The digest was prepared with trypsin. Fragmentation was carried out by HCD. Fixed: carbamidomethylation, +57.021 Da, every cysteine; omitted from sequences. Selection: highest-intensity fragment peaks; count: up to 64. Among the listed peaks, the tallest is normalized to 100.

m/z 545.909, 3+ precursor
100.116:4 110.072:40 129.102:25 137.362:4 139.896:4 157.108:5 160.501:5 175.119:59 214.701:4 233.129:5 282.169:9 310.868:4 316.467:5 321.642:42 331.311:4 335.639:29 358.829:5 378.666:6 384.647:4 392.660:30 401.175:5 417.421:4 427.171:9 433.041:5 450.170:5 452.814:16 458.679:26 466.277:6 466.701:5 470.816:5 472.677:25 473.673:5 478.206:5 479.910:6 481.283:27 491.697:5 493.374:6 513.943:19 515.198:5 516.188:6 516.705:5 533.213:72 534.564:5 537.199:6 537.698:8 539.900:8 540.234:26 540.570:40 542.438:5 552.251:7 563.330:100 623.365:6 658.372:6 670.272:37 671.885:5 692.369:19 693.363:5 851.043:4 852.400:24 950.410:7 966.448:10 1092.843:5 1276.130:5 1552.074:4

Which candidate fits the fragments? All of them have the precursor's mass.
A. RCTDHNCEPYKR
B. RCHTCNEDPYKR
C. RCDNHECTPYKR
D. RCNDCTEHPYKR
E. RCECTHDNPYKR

A
In terms of matched b and y ions, the counts are 14 for A, 5 for B, 5 for C, 5 for D and 5 for E.

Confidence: 99%
Matched peaks:
ion	m/z
y4	563.330
b4	533.213
y1	175.119
p-NH3+++ isotope	540.570
imm H	110.072
b5	670.272
b6++	392.660
b5++	335.639
p-NH3+++	540.234
b7++	472.677
y6	852.400
y5	692.369
y7	966.448
y4++	282.169
p-H2O+++	539.900
b8++ isotope	537.698
y8++	552.251
b4-NH3	516.188
b8++	537.199
y3	466.277
b4-H2O	515.198
y1-H2O	157.108